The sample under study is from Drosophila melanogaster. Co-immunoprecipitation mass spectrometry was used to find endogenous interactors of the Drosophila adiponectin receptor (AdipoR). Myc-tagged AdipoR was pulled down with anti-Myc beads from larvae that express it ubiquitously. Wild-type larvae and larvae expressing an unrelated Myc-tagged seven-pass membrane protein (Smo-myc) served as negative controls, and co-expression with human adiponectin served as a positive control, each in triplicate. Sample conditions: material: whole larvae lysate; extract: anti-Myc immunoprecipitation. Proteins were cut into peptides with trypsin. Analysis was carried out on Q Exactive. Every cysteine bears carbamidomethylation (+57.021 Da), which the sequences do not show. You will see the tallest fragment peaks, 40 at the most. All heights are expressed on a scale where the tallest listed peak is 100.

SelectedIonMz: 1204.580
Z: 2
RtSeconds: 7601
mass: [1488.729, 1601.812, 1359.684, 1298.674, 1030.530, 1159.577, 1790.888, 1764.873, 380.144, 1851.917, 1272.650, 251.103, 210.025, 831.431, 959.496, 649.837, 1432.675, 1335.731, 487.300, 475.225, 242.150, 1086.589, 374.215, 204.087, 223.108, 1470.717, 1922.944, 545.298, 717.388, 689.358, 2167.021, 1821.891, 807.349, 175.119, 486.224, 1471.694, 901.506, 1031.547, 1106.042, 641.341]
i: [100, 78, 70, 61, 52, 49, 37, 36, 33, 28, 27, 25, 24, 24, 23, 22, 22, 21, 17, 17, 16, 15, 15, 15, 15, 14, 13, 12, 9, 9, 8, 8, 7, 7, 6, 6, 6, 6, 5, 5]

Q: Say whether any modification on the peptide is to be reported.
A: Nope.

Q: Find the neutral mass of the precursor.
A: M = (m/z − 1.00728) × 2 = 2407.145 Da.

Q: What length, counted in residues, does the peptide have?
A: A total of 21 residues.

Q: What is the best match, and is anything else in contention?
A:
#1 LQEDASYIESLEAQNTELQAR | confident

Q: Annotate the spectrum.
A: 175.119 [y1]; 374.215 [y3]; 487.300 [y4]; 717.388 [y6]; 831.431 [y7]; 959.496 [y8]; 1030.530 [y9]; 1159.577 [y10]; 1272.650 [y11]; 1359.684 [y12]; 1488.729 [y13]; 1601.812 [y14]; 1764.873 [y15]; 1851.917 [y16]; 1922.944 [y17]; 2167.021 [y19]; 242.150 [b2]; 486.224 [b4]; 807.349 [b7]; 1470.717 [y13-H2O]; 1471.694 [y13-NH3]; 223.108 [internal SY-CO]; 251.103 [internal SY]

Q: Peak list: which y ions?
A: y1, y3, y4, y6, y7, y8, y9, y10, y11, y12, y13, y14, y15, y16, y17 and y19.

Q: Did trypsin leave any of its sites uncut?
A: It has none.